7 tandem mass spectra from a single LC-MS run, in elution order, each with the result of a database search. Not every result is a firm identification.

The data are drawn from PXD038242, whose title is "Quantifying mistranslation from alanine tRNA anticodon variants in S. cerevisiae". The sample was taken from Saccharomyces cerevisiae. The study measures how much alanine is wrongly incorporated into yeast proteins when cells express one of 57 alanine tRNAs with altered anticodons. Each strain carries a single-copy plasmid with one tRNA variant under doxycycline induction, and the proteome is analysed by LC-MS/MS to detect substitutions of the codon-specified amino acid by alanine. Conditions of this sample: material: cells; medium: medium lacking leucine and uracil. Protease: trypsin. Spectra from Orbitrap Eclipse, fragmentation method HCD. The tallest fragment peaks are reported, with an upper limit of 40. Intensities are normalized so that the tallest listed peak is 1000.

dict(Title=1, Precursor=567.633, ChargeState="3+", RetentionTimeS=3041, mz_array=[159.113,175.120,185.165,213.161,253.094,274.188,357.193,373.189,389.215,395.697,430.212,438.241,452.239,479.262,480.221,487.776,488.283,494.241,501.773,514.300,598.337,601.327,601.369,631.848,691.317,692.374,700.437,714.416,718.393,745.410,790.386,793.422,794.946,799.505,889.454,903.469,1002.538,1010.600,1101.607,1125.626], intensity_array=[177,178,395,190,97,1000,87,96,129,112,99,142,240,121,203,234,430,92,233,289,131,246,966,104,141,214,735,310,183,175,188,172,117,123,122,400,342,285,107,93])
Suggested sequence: WK[Acetyl]AK[Acetyl]M[Oxidation]NQLSPLER [60%] / [Acetyl]-WKAK[Acetyl]M[Oxidation]NQLSPLER [20%] / something unlisted [20%]
Fragment annotation for the leading candidate:
* 175.120 = y1
* 357.193 = b2
* 373.189 = b5++
* 430.212 = b6++
* 494.241 = b7++
* 514.300 = y4
* 598.337 = b4
* 601.327 = y5
* 714.416 = y6

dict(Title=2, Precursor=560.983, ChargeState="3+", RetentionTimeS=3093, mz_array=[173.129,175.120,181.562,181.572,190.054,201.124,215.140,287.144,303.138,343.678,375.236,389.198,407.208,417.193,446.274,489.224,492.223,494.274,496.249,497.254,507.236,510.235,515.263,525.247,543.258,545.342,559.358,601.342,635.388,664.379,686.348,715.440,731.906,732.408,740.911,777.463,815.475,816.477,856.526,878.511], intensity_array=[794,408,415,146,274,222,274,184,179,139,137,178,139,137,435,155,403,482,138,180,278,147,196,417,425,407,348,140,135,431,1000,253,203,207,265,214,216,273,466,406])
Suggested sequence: SLESK[Acetyl]HTPSIIALSR [99%]
Modified residues: acetylation on K5 | Chemical formula: C73H125N21O24 | Calculated monoisotopic mass: 1679.9206 Da | Matched intensity: 35% | Bonds covered: 6 of 14 | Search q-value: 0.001 | Species: Saccharomyces cerevisiae | Cleavage: one end was not made by the enzyme
Fragment annotation:
* 173.129 = a2
* 175.120 = y1
* 201.124 = b2
* 375.236 = y3
* 446.274 = y4
* 494.274 = y13+++
* 496.249 = b9-H2O++
* 559.358 = y5
* 731.906 = y13-H2O++
* 732.408 = y13-H2O++ iso1
* 740.911 = y13++
* 856.526 = y8

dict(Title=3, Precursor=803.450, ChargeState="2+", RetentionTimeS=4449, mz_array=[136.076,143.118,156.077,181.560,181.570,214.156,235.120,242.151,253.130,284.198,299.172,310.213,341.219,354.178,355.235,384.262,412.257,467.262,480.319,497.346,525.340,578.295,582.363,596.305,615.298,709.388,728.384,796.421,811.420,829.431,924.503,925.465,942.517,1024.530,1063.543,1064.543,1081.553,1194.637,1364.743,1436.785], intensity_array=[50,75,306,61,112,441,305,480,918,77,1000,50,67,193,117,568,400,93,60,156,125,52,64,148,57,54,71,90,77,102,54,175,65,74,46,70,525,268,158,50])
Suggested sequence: K[Acetyl]AGLLGVESIELTPH [99%]
Modified residues: acetylation on K1 | Chemical formula: C72H120N18O23 | Calculated monoisotopic mass: 1604.8774 Da | Matched intensity: 89% | Bonds covered: 13 of 14 | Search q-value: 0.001 | Species: Saccharomyces cerevisiae | Cleavage: one end was not made by the enzyme
Fragment annotation:
* 143.118 = a1
* 156.077 = y1
* 214.156 = a2
* 235.120 = y2-H2O
* 242.151 = b2
* 253.130 = y2
* 284.198 = int GLL
* 299.172 = b3
* 341.219 = b7++
* 354.178 = y3
* 355.235 = int AGLL
* 384.262 = a4
* 412.257 = b4
* 467.262 = y4
* 497.346 = a5
* 525.340 = b5
* 578.295 = y5-H2O
* 582.363 = b6
* 596.305 = y5
* 709.388 = y6
* 796.421 = y7
* 925.465 = y8
* 1024.530 = y9
* 1063.543 = y10-H2O
* 1081.553 = y10
* 1194.637 = y11
* 1364.743 = y13

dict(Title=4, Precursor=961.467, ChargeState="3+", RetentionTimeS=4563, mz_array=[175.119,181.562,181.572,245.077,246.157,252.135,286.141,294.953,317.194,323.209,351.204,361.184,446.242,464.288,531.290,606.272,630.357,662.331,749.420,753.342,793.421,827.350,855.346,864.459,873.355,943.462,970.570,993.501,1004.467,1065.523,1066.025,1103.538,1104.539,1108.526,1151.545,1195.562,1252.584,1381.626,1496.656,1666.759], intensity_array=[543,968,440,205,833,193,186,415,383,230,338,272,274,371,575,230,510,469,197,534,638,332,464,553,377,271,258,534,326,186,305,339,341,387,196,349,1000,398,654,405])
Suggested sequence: FQK[Acetyl]C[Carbamidomethyl]FPPGVIGIDEGSDEAYVK[Acetyl]DAR [90%]
Modified residues: acetylation on K3, carbamidomethylation on C4 and acetylation on K22 | Chemical formula: C128H192N32O42S | Calculated monoisotopic mass: 2881.3593 Da | Matched intensity: 70% | Bonds covered: 19 of 24 | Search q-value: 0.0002 | Species: Saccharomyces cerevisiae
Fragment annotation:
* 175.119 = y1
* 245.077 = int DE
* 246.157 = y2
* 252.135 = int PPG
* 286.141 = int K[Acetyl]D
* 351.204 = int PPGV
* 361.184 = y3
* 446.242 = b3
* 464.288 = int PPGVI
* 531.290 = y4
* 606.272 = b4
* 630.357 = y5
* 753.342 = b5
* 793.421 = y6
* 864.459 = y7
* 993.501 = y8
* 1004.467 = b8
* 1065.523 = y20++
* 1066.025 = y20++ iso1
* 1103.538 = b9
* 1104.539 = b9 iso1
* 1108.526 = y9
* 1195.562 = y10
* 1252.584 = y11
* 1381.626 = y12
* 1496.656 = y13
* 1666.759 = y15

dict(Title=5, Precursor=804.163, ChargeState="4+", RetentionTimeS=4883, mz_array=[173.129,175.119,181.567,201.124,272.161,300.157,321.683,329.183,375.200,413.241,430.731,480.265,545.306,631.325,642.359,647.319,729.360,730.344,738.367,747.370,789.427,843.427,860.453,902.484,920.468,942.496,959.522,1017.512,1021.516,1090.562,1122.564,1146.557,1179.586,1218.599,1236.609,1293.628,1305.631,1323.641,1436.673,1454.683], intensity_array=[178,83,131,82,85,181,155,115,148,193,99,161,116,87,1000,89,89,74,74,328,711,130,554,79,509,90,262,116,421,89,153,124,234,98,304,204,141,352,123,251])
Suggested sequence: SLQLATGESHLQK[Acetyl]GLESVFEDTK[Acetyl]TFHAR [30%] / something unlisted [70%]
Fragment annotation:
* 173.129 = a2
* 175.119 = y1
* 201.124 = b2
* 329.183 = b3
* 647.319 = y10++
* 902.484 = y7
* 1017.512 = y8
* 1146.557 = y9
* 1293.628 = y10

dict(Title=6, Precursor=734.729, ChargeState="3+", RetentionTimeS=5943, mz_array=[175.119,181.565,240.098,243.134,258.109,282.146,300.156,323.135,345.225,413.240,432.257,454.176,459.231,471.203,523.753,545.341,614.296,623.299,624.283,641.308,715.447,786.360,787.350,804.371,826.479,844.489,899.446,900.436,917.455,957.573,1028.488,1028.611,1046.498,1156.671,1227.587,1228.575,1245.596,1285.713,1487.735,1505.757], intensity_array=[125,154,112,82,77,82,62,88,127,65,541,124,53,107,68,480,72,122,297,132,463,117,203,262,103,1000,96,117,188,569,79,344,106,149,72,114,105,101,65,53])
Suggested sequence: VASIWLSEFPDLEDK[Acetyl]LKK[Acetyl] [20%] / VASIWLSEFPDLEDKLK[Acetyl]K[Acetyl] [15%] / something unlisted [65%]
Fragment annotation for the leading candidate:
* 715.447 = y5
* 826.479 = y6-H2O
* 844.489 = y6
* 957.573 = y7
* 1487.735 = b13

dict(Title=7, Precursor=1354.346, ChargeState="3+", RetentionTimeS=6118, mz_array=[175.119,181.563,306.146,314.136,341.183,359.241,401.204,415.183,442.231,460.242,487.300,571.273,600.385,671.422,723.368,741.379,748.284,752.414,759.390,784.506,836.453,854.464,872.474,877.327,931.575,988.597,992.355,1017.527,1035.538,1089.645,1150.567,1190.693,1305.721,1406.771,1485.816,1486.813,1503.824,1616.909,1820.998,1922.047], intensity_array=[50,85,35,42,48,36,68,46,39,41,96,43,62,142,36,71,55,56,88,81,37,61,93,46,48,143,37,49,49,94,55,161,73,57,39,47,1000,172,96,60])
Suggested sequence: STK[Acetyl]TEK[Acetyl]LYDPTESSMDELTGFLPTDTTGFIAIQAIR [90%]
Modified residues: acetylation on K3 and acetylation on K6 | Chemical formula: C179H282N42O63S | Calculated monoisotopic mass: 4059.9875 Da | Matched intensity: 92% | Bonds covered: 21 of 35 | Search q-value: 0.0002 | Species: Saccharomyces cerevisiae
Fragment annotation:
* 175.119 = y1
* 306.146 = int TGF
* 314.136 = int DPT
* 341.183 = b3-H2O
* 359.241 = y3
* 401.204 = int K[Acetyl]TE
* 415.183 = int PTES
* 442.231 = b4-H2O
* 460.242 = b4
* 487.300 = y4
* 571.273 = b5-H2O
* 600.385 = y5
* 671.422 = y6
* 741.379 = b6-H2O
* 752.414 = y14++
* 759.390 = b6
* 784.506 = y7
* 854.464 = b7-H2O
* 872.474 = b7
* 931.575 = y8
* 988.597 = y9
* 1017.527 = b8-H2O
* 1035.538 = b8
* 1089.645 = y10
* 1150.567 = b9
* 1190.693 = y11
* 1305.721 = y12
* 1406.771 = y13
* 1485.816 = y14-H2O
* 1486.813 = y14-H2O iso1
* 1503.824 = y14
* 1616.909 = y15
* 1820.998 = y17
* 1922.047 = y18